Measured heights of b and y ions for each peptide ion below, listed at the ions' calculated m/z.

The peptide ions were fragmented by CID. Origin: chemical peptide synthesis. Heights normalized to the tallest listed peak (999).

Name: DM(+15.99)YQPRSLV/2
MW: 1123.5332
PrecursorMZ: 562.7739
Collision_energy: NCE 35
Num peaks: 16
231.170 10 y2+
263.070 220 b2+
318.202 10 y3+
426.133 170 b3+
447.692 30 b7++
474.303 30 y4+
504.234 569 b8++
505.260 220 y8++
554.192 629 b4+
571.356 999 y5+
651.244 10 b5+
699.415 160 y6+
807.345 50 b6+
862.478 280 y7+
894.377 30 b7+
1007.461 50 b8+

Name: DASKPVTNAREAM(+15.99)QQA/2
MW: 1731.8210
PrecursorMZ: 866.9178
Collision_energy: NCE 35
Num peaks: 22
402.198 14 b4+
493.208 27 y4+
598.320 27 b6+
666.322 55 y12++
694.335 27 b13++
699.367 27 b7+
730.370 178 y13++
758.365 68 b14++
773.886 137 y14++
809.404 438 y15++
813.410 82 b8+
822.394 315 b15++
849.388 164 y7+
920.425 68 y8+
1034.468 96 y9+
1040.548 41 b10+
1135.516 178 y10+
1169.591 41 b11+
1234.584 41 y11+
1240.628 68 b12+
1331.637 999 y12+
1387.663 55 b13+

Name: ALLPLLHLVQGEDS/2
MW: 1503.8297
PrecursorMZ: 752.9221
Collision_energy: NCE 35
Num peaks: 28
221.077 30 y2+
298.213 90 b3+
350.119 10 y3+
395.265 20 b4+
407.141 170 y4+
485.826 10 b9++
499.251 20 y9++
508.349 30 b5+
535.199 440 y5+
549.855 120 b10++
578.366 70 b11++
604.320 410 y11++
621.433 70 b6+
634.268 90 y6+
642.887 789 b12++
660.862 260 y12++
700.401 669 b13++
758.492 20 b7+
871.576 80 b8+
884.411 70 y8+
970.645 999 b9+
997.495 30 y9+
1098.703 849 b10+
1110.579 10 y10+
1155.725 70 b11+
1207.632 380 y11+
1284.767 110 b12+
1320.716 10 y12+

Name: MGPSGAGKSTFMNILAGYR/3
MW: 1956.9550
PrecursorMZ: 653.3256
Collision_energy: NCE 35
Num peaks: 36
286.122 10 b3+
338.182 50 y2+
373.154 40 b4+
395.204 450 y3+
403.730 30 y7++
430.175 20 b5+
466.241 609 y4+
469.250 50 y8++
501.213 100 b6+
511.242 20 b11++
542.784 30 y9++
558.234 20 b7+
576.762 60 b12++
579.325 999 y5+
633.784 330 b13++
636.824 60 y11++
686.329 50 b8+
690.326 689 b14++
692.409 160 y6+
700.871 10 y12++
729.382 170 y13++
746.868 410 b15++
764.901 100 y14++
773.361 130 b9+
782.387 390 b16++
793.411 240 y15++
806.452 210 y7+
810.897 30 b17++
836.927 80 y16++
874.409 50 b10+
885.454 110 y17++
892.429 50 b18++
913.965 190 y18++
937.492 70 y8+
1021.477 80 b11+
1152.518 40 b12+

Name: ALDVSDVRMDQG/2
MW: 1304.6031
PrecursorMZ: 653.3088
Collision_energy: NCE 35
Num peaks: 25
204.098 30 y2+
300.155 320 b3+
319.125 30 y3+
353.171 10 y6++
399.224 190 b4+
450.165 100 y4+
454.201 20 y8++
486.256 110 b5+
494.250 20 b9++
503.735 30 y9++
551.763 110 b10++
561.248 140 y10++
601.283 160 b6+
606.266 490 y5+
615.793 799 b11++
617.790 70 y11++
700.351 230 b7+
705.335 240 y6+
820.362 340 y7+
856.452 220 b8+
907.394 999 y8+
987.493 140 b9+
1006.462 190 y9+
1102.520 240 b10+
1121.489 260 y10+

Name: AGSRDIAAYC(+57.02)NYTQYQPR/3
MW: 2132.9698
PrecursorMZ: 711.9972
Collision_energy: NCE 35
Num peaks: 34
272.172 290 y2+
371.696 10 b8++
396.704 40 y6++
400.230 170 y3+
453.227 50 b9++
478.235 20 y7++
487.226 20 b5+
533.243 50 b10++
535.257 30 y8++
563.294 280 y4+
590.264 90 b11++
600.310 30 b6+
615.272 120 y9++
671.347 320 b7+
691.352 300 y5+
696.804 170 y10++
722.320 30 b13++
732.322 30 y11++
742.384 140 b8+
767.841 20 y12++
786.349 260 b14++
792.400 380 y6+
824.383 20 y13++
867.881 320 b15++
905.448 130 b9+
931.910 999 b16++
955.463 60 y7+
980.436 30 b17++
1003.463 10 y16++
1065.478 40 b10+
1069.506 60 y8+
1179.521 30 b11+
1229.537 20 y9+
1342.584 20 b12+

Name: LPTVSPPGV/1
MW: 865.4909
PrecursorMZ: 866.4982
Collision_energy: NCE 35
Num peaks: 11
272.160 90 y3+
312.192 20 b3+
369.213 999 y4+
411.260 10 b4+
456.245 210 y5+
498.292 70 b5+
555.314 20 y6+
595.345 50 b6+
656.361 10 y7+
749.419 110 b8+
753.414 40 y8+

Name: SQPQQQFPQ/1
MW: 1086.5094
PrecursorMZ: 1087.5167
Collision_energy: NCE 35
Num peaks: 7
519.256 20 y4+
569.268 20 b5+
647.315 20 y5+
697.326 110 b6+
844.395 999 b7+
872.426 779 y7+
941.448 70 b8+

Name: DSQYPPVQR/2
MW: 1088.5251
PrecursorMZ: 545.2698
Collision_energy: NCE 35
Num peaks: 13
175.119 10 y1+
298.679 20 y5++
303.178 50 y2+
331.125 120 b3+
444.240 80 y7++
487.756 10 y8++
494.188 569 b4+
499.299 40 y4+
591.241 20 b5+
596.352 999 y5+
759.415 180 y6+
787.362 30 b7+
915.421 20 b8+

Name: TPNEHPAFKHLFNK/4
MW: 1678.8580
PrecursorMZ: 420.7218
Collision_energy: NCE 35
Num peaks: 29
147.113 20 y1+
199.108 30 b2+
261.156 30 y2+
290.130 40 b5++
329.687 300 y5++
335.527 20 y8+++
341.507 30 b9+++
367.878 669 y9+++
374.175 20 b7++
387.193 20 b10+++
393.735 10 y6++
408.224 70 y3+
442.193 10 b4+
456.579 30 y11+++
467.269 30 y7++
494.593 380 y12+++
502.787 60 y8++
511.756 130 b9++
521.308 170 y4+
526.944 999 y13+++
551.314 200 y9++
579.252 150 b5+
580.286 110 b10++
619.843 50 y10++
658.367 30 y5+
684.365 20 y11++
741.386 20 y12++
747.342 10 b7+
894.410 20 b8+

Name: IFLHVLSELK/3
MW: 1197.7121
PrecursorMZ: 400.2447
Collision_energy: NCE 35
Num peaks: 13
260.197 80 y2+
261.160 110 b2+
305.689 20 b5++
344.716 20 y6++
362.231 10 b6++
413.245 100 y7++
469.787 999 y8++
476.271 70 y4+
511.303 40 b4+
543.321 999 y9++
589.356 60 y5+
610.371 20 b5+
688.424 40 y6+

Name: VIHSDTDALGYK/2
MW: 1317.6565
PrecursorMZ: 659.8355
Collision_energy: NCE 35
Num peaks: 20
350.219 80 b3+
367.198 20 y3+
437.251 10 b4+
441.714 10 y8++
480.282 10 y4+
485.230 10 y9++
551.319 50 y5+
552.278 50 b5+
553.759 999 y10++
586.783 30 b11++
610.301 70 y11++
767.393 40 y7+
768.352 50 b7+
839.389 10 b8+
882.420 50 y8+
952.473 20 b9+
969.452 230 y9+
1009.495 20 b10+
1106.511 80 y10+
1172.558 20 b11+